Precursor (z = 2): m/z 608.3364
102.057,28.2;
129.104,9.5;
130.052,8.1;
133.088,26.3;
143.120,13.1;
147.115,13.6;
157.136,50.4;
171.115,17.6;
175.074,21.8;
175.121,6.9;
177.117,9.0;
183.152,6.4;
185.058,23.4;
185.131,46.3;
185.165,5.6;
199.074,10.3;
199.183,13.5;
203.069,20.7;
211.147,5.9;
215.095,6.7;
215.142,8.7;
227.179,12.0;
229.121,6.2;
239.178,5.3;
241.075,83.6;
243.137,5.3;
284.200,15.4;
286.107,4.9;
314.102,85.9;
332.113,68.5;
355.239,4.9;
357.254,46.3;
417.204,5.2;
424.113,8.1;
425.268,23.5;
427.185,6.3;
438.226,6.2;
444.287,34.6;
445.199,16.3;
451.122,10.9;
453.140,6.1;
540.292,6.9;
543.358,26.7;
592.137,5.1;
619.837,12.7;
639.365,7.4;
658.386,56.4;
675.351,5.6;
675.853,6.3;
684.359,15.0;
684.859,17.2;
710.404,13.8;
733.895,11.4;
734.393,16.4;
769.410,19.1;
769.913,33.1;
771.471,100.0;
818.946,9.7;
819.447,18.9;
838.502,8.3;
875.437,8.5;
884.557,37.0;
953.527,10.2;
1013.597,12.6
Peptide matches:
#1 DSEILDVSPIK (99%)
Mass error: +15.5 ppm
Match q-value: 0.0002
Protein: YceD family protein (RAK27_15860, A0AAW9K9A7)
Position in protein: 32-42
Residues the ladder does not order: D1-S2, P9-I10
Labelled peaks: 147.12 is y1; 357.25 is y3; 444.29 is y4; 543.36 is y5; 658.39 is y6; 771.47 is y7; 884.56 is y8; 1013.60 is y9; 203.07 is b2; 332.11 is b3; 445.20 is b4; 129.10 is y1-H2O; 185.06 is b2-H2O; 314.10 is b3-H2O; 427.19 is b4-H2O; 175.07 is a2; 417.20 is a4; 183.15 is int PI-CO; 199.18 is int IL-CO; 211.15 is int PI; 215.14 is int EI-CO; 227.18 is int IL; 229.12 is int LD; 243.14 is int EI; 102.06 is immonium E

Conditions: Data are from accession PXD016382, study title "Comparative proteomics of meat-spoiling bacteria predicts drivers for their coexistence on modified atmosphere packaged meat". The digestion used trypsin. Instrument: Q Exactive HF-X (fragmentation by HCD).